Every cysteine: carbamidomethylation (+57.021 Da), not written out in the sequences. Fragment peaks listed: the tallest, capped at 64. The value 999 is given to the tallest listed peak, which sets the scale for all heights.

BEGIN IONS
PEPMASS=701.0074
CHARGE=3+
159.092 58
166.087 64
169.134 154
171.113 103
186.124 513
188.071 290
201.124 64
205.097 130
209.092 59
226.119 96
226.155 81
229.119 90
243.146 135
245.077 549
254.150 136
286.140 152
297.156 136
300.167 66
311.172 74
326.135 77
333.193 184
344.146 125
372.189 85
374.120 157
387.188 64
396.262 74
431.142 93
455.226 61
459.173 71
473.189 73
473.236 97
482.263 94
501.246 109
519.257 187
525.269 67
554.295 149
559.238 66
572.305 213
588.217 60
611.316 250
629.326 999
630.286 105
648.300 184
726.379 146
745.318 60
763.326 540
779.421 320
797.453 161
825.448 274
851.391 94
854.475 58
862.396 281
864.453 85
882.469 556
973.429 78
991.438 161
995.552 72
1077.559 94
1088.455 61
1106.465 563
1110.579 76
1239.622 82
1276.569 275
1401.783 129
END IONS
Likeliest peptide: NKETVGPVGIDEVDEEGKW, probability 0.99
PTMs: none
Precursor mass error: -0.4 ppm
Bond coverage: 16 of 18
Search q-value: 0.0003
Neutral mass: 2100.000 Da
Order taken from the database: N1-K2, E16-G17
Peak assignments:
205.097 → y1 +W
333.193 → y2 +K
519.257 → y4 +EG
648.300 → y5 +E
763.326 → y6 +D
862.396 → y7 +V
991.438 → y8 +E
1106.465 → y9 +D
1276.569 → y11 +GI
243.146 → b2 +NK
372.189 → b3 +E
473.236 → b4 +T
572.305 → b5 +V
629.326 → b6 +G
726.379 → b7 +P
825.448 → b8 +V
882.469 → b9 +G
995.552 → b10 +I
1110.579 → b11 +D
1239.622 → b12 +E
501.246 → y4-H2O
630.286 → y5-H2O
745.318 → y6-H2O
973.429 → y8-H2O
1088.455 → y9-H2O
226.119 → b2-NH3
455.226 → b4-H2O
554.295 → b5-H2O
611.316 → b6-H2O
864.453 → b9-H2O
797.453 → a8
854.475 → a9
171.113 → int(GI)
186.124 → int(GK)
201.124 → int(TV)
229.119 → int(ID)
245.077 → int(DE)
254.150 → int(VGP)
286.140 → int(GID)
311.172 → int(GPVG)
326.135 → int(DEV-H2O)
344.146 → int(DEV)
374.120 → int(DEE)
387.188 → int(ETVG)
431.142 → int(DEEG)
459.173 → int(DEVD)
473.189 → int(EVDE)
482.263 → int(PVGID)
159.092 → imm W

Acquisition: Sample origin: Caenorhabditis elegans. Sample conditions: strain: syp-4::ha(ie29); gfp::cosa-1(meIs8); genotype: HA-tagged SYP-4, GFP-tagged COSA-1; material: meiotic nuclei from germline; time: young adult (48 hours after L1); medium: peptone-enriched nematode growth medium with E. coli OP50; treatment: bait: anti-HA antibody (SYP-4::HA); extract: anti-HA immunoprecipitation, in-gel digestion. Proteolysis was carried out with chymotrypsin.